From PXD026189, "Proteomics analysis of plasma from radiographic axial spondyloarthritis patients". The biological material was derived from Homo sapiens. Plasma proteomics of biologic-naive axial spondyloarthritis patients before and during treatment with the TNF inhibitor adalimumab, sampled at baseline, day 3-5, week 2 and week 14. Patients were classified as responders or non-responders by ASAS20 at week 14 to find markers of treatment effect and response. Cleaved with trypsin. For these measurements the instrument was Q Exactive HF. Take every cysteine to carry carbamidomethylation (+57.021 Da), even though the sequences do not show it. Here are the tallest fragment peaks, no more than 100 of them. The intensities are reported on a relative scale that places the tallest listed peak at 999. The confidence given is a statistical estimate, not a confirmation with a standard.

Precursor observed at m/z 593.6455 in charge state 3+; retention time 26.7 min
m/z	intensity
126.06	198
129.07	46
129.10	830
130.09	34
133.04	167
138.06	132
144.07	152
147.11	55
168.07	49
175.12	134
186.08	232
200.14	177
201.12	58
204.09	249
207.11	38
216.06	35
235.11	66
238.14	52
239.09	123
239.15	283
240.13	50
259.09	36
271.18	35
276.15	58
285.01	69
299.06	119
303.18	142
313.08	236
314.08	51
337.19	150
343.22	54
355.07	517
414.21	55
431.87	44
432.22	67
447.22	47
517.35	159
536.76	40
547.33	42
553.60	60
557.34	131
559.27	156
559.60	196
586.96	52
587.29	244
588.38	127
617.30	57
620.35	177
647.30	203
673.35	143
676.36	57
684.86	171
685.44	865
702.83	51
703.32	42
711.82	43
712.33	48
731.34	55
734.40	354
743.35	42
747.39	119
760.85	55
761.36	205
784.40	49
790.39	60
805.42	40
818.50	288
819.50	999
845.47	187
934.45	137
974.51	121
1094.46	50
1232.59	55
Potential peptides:
1. AKAYLEEECPATLRK, fairly high, 90%
Chemical formula: C77H127N21O25S
Calculated mass: 1777.9033 Da
Error: +6.4 ppm
Intensity explained: 31%
From protein: Zinc-alpha-2-glycoprotein (AZGP1, P25311)
Taxon: Homo sapiens
Precursor neutral mass: 1777.915 Da
Order not shown by the fragments: A1-K2, T12-R14
Peaks accounted for:
147.11  y1
517.35  y4
588.38  y5
685.44  y6
343.22  y6 2+
845.47  y7
974.51  y8
1232.59  y10
673.35  y11 2+
790.39  y13 2+
200.14  b2
271.18  b3
547.33  b5
676.36  b6
934.45  b8
129.10  y1-H2O
130.09  y1-NH3
133.04  imm(C(cam))